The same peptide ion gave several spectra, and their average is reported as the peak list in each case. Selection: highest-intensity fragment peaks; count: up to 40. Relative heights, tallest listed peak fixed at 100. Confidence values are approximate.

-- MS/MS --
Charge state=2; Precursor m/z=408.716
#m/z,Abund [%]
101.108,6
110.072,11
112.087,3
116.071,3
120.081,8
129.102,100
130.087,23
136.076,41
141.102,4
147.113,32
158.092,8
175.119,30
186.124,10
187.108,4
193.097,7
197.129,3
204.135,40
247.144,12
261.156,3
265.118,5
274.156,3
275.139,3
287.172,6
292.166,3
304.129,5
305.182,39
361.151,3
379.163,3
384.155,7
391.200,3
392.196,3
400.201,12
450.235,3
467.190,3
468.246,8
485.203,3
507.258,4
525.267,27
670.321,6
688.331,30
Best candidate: KYGYTGK - high, 99%
Modified residues: none
Elemental formula: C38H57N9O11
Monoisotopic mass: 815.4178 Da
Intensity explained: 79%
Backbone bonds with an ion: 6 of 6
From protein: Glycerophosphodiester phosphodiesterase, periplasmic (glpQ, P09394)
Position in protein: 195-201
Organism: Escherichia coli
Residues the ladder does not order: none
Ions assigned: y1-H2O (129.102), immonium Y (136.076), y2 (204.135), y3 (305.182), y1 (147.113), y6 (688.331), y5 (525.267), y1-NH3 (130.087), prec-NH3^2+ (400.201), y2-H2O (186.124), y4 (468.246), internal YGY (384.155), a1 (101.108), y3-H2O (287.172), b6 (670.321), internal YT (265.118), y5-H2O (507.258), y2-NH3 (187.108), internal YGYT (485.203), internal GYTG (379.163), b2-H2O (274.156), b2 (292.166), b2-NH3 (275.139), y4-H2O (450.235)

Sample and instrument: The sample originates from Escherichia coli. The data were collected using HCD fragmentation.